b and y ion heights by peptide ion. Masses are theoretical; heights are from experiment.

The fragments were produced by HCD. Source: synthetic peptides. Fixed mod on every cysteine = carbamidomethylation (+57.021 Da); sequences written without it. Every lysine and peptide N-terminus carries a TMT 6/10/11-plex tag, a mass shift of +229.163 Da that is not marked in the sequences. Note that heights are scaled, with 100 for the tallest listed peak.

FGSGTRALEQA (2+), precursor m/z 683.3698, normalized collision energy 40
218.114: 33 <y2>; 347.156: 9 <y3>; 377.239: 75 <b1>; 418.235: 100 <b6++>; 434.260: 39 <b2>; 453.753: 16 <b7++>
460.240: 6 <y4>; 510.295: 24 <b8++>; 521.292: 51 <b3>; 531.277: 4 <y5>; 574.817: 87 <b9++>; 578.314: 54 <b4>
638.846: 34 <b10++>; 679.361: 45 <b5>; 687.378: 18 <y6>; 835.462: 9 <b6>; 845.448: 21 <y8>; 932.480: 16 <y9>
989.501: 84 <y10>; 1148.626: 7 <b9>

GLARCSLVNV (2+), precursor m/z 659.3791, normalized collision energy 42
118.086: 10 <y1>; 232.129: 56 <y2>; 287.192: 40 <b1>; 331.198: 4 <y3>; 394.226: 28 <b5++>; 400.276: 71 <b2>
437.742: 91 <b6++>; 471.313: 97 <b3>; 494.284: 100 <b7++>; 543.818: 69 <b8++>; 600.840: 71 <b9++>; 627.414: 9 <b4>
847.445: 6 <y7>; 874.477: 22 <b6>; 918.483: 12 <y8>; 987.561: 28 <b7>; 1031.567: 6 <y9>; 1086.629: 10 <b8>

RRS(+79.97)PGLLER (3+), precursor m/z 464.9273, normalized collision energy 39
175.119: 100 <y1>; 193.639: 5 <b1++>; 271.690: 24 <b2++>; 304.162: 8 <y2>; 342.706: 16 <y6++>; 386.271: 18 <b1>
417.246: 26 <y3>; 488.768: 11 <b6++>; 530.330: 17 <y4>; 545.310: 5 <b7++>; 587.351: 22 <y5>; 609.831: 3 <b8++>
684.404: 97 <y6>

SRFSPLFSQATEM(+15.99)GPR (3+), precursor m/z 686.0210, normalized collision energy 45
165.100: 4 <y3++>; 175.119: 82 <y1>; 237.155: 100 <b2++>; 272.172: 42 <y2>; 310.690: 16 <b3++>; 317.202: 24 <b1>
329.193: 98 <y3>; 354.206: 49 <b4++>; 402.732: 49 <b5++>; 459.274: 91 <b6++>; 473.303: 33 <b2>; 476.229: 9 <y4>
532.808: 80 <b7++>; 576.324: 67 <b8++>; 620.372: 11 <b3>; 640.353: 71 <b9++>; 675.872: 24 <b10++>; 707.404: 22 <b4>
726.396: 16 <b11++>; 804.457: 22 <b5>; 917.541: 56 <b6>; 1064.609: 20 <b7>; 1151.641: 22 <b8>; 1279.700: 9 <b9>

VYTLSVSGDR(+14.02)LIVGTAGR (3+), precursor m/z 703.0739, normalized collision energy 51
175.119: 88 <y1>; 232.140: 14 <y2>; 303.178: 17 <y3>; 329.239: 100 <b1>; 404.225: 9 <y4>; 461.247: 31 <y5>
478.804: 5 <y9++>; 492.302: 65 <b2>; 560.315: 31 <y6>; 593.350: 61 <b3>; 661.369: 2 <b10++>; 673.399: 17 <y7>
701.394: 3 <y14++>; 706.434: 19 <b4>; 786.483: 13 <y8>; 793.466: 16 <b5>; 892.534: 2 <b6>; 1151.615: 2 <b9>

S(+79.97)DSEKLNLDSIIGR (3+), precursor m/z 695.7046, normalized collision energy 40
175.119: 47 <y1>; 232.140: 12 <y2>; 345.224: 6 <y3>; 397.169: 10 <b1>; 458.309: 5 <y4>; 512.195: 14 <b2>
543.268: 9 <b5++>; 545.341: 100 <y5>; 599.810: 7 <b6++>; 656.831: 7 <b7++>; 660.367: 13 <y6>; 679.422: 9 <y10++>
713.373: 5 <b8++>; 770.887: 16 <b9++>; 773.452: 12 <y7>; 787.459: 33 <y12++>; 814.403: 5 <b10++>; 844.973: 7 <y13++>
887.495: 16 <y8>; 1000.579: 7 <y9>

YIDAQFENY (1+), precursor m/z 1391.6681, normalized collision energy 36
393.234: 49 <b1>; 506.318: 16 <b2>; 621.345: 100 <b3>; 692.382: 24 <b4>; 820.440: 25 <b5>; 967.509: 5 <b6>
1096.551: 3 <b7>

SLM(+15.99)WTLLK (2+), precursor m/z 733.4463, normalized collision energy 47
317.202: 100 <b1>; 376.276: 69 <y1>; 430.286: 63 <b2>; 489.360: 36 <y2>; 577.322: 8 <b3>; 602.444: 33 <y3>
703.492: 19 <y4>; 763.401: 2 <b4>; 864.449: 2 <b5>; 889.571: 7 <y5>

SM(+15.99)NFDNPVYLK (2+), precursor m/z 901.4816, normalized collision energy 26
317.202: 14 <b1>; 376.276: 81 <y1>; 464.238: 7 <b2>; 489.360: 45 <y2>; 578.281: 5 <b3>; 652.423: 55 <y3>
725.349: 8 <b4>; 751.492: 3 <y4>; 840.376: 67 <b5>; 848.544: 53 <y5>; 954.419: 39 <b6>; 962.587: 100 <y6>
1051.472: 4 <b7>; 1077.614: 19 <y7>; 1150.540: 27 <b8>; 1224.683: 9 <y8>; 1313.603: 22 <b9>; 1338.725: 9 <y9>
1426.687: 21 <b10>

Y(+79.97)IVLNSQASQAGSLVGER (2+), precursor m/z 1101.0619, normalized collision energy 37
175.119: 56 <y1>; 304.162: 10 <y2>; 361.183: 25 <y3>; 460.251: 14 <y4>; 473.200: 100 <b1>; 586.284: 69 <b2>
660.367: 12 <y6>; 685.352: 83 <b3>; 717.389: 15 <y7>; 788.426: 16 <y8>; 798.436: 41 <b4>; 912.479: 25 <b5>
916.485: 9 <y9>; 999.511: 9 <b6>; 1003.517: 24 <y10>; 1074.554: 16 <y11>; 1202.612: 11 <y12>; 1289.644: 24 <y13>
1403.687: 27 <y14>; 1516.771: 26 <y15>; 1615.840: 27 <y16>; 1728.924: 13 <y17>

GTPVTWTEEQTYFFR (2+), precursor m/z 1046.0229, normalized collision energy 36
175.119: 32 <y1>; 287.192: 50 <b1>; 322.187: 10 <y2>; 388.239: 100 <b2>; 469.256: 10 <y3>; 485.292: 3 <b3>
584.361: 38 <b4>; 632.319: 10 <y4>; 685.408: 31 <b5>; 733.367: 7 <y5>; 861.425: 18 <y6>; 871.488: 11 <b6>
972.535: 6 <b7>; 990.468: 12 <y7>; 1101.578: 5 <b8>; 1119.510: 4 <y8>; 1220.558: 7 <y9>; 1230.620: 4 <b9>
1406.638: 3 <y10>; 1507.685: 2 <y11>; 1703.806: 2 <y13>

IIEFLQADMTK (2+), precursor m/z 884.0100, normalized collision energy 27
343.254: 87 <b1>; 376.276: 40 <y1>; 456.338: 56 <b2>; 477.323: 26 <y2>; 585.381: 58 <b3>; 608.364: 100 <y3>
723.391: 35 <y4>; 732.449: 44 <b4>; 794.428: 55 <y5>; 845.533: 61 <b5>; 922.487: 51 <y6>; 973.592: 34 <b6>
1035.571: 34 <y7>; 1044.629: 17 <b7>; 1159.656: 52 <b8>; 1182.639: 32 <y8>; 1290.697: 6 <b9>; 1311.682: 20 <y9>
1424.766: 26 <y10>

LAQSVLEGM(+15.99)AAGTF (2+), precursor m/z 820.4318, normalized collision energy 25
166.086: 14 <y1>; 267.134: 26 <y2>; 324.155: 9 <y3>; 343.254: 7 <b1>; 395.193: 9 <y4>; 414.291: 7 <b2>
466.230: 12 <y5>; 542.350: 16 <b3>; 629.382: 14 <b4>; 670.286: 9 <y7>; 728.450: 75 <b5>; 799.329: 7 <y8>
841.534: 84 <b6>; 912.413: 5 <y9>; 970.577: 100 <b7>; 1027.599: 35 <b8>; 1174.634: 42 <b9>; 1245.671: 46 <b10>
1316.708: 37 <b11>; 1373.730: 14 <b12>

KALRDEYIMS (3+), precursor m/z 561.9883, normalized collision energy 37
106.050: 11 <y1>; 237.090: 18 <y2>; 294.218: 4 <b1++>; 329.736: 3 <b2++>; 386.278: 4 <b3++>; 464.329: 4 <b4++>
521.842: 30 <b5++>; 586.364: 81 <b6++>; 667.895: 100 <b7++>; 724.437: 30 <b8++>; 789.958: 1 <b9++>; 1097.530: 1 <y9>
1171.720: 2 <b6>; 1334.783: 3 <b7>